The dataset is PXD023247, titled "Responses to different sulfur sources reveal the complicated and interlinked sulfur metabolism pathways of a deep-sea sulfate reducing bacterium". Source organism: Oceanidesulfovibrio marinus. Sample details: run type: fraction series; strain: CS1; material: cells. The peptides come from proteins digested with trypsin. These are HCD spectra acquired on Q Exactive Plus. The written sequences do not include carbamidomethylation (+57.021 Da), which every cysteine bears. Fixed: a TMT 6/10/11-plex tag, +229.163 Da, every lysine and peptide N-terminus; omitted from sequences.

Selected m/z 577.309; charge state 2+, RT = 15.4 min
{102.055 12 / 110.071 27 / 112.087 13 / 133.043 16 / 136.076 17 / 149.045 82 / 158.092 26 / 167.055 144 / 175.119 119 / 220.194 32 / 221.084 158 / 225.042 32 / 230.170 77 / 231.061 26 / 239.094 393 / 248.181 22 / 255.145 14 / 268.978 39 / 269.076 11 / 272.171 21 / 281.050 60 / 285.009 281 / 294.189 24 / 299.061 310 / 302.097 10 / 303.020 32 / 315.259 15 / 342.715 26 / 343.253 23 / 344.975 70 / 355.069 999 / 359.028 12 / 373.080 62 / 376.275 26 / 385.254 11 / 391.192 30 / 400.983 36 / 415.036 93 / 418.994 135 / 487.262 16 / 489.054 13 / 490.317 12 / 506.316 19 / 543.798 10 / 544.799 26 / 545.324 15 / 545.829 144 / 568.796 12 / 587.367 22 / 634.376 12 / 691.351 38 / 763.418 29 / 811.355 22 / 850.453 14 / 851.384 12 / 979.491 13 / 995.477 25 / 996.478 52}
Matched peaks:
imm. E 102.06
imm. R-NH3 112.09
imm. Y 136.08
y1-NH3 158.09
y1 175.12
tag ion 230.17
a1 315.26
b1 343.25
y3 391.19
b2 506.32
p-NH3^2 568.80
b3 634.38
b4 763.42
y6 811.36
b5 850.45
b6 979.49
Likeliest peptide: LYQESER
Probability correct: 0.80